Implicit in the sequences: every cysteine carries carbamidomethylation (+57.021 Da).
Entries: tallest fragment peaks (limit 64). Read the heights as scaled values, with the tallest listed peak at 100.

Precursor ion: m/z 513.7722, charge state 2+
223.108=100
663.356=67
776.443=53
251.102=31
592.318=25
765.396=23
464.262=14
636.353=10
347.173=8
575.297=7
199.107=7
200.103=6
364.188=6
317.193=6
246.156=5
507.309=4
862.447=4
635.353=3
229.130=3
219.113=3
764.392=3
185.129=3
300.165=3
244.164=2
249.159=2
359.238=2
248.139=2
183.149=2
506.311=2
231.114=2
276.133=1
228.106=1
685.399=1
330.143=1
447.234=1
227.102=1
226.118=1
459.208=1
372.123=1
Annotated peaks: 185.129: internal LA, 200.103: internal AQ, 219.113: internal FA, 223.108: a2, 229.130: y2-NH3, 246.156: y2, 248.139: internal QF-CO, 251.102: b2, 276.133: internal QF, 300.165: y3-NH3, 317.193: y3, 347.173: internal AQF, 364.188: b3, 447.234: y4-NH3, 464.262: y4, 575.297: y5-NH3, 592.318: y5, 663.356: y6, 776.443: y7
Possible peptides:
1. SYLAQFAAR	near certain, 99%
Theoretical neutral mass: 1025.5294 Da
Error: +0.4 ppm
Intensity explained: 82%
Cleavages seen: 6 of 8
Source protein: Eukaryotic translation initiation factor 4 gamma 2 (EIF4G2, P78344)
Observed mass: 1025.530 Da

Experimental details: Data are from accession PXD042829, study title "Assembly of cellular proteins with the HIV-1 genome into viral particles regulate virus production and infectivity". The biological material was derived from Homo sapiens. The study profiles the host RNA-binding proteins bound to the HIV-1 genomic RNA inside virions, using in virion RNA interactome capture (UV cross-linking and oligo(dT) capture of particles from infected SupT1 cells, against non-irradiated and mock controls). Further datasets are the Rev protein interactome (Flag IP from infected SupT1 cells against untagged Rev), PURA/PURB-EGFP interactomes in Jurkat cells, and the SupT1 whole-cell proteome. The sample: strain: SupT1; material: Flag immunoprecipitate from cell lysate. Digestion was done with trypsin. These spectra were measured on Q Exactive. Where isotope peaks gave a fragment's charge, it was converted to its singly charged m/z.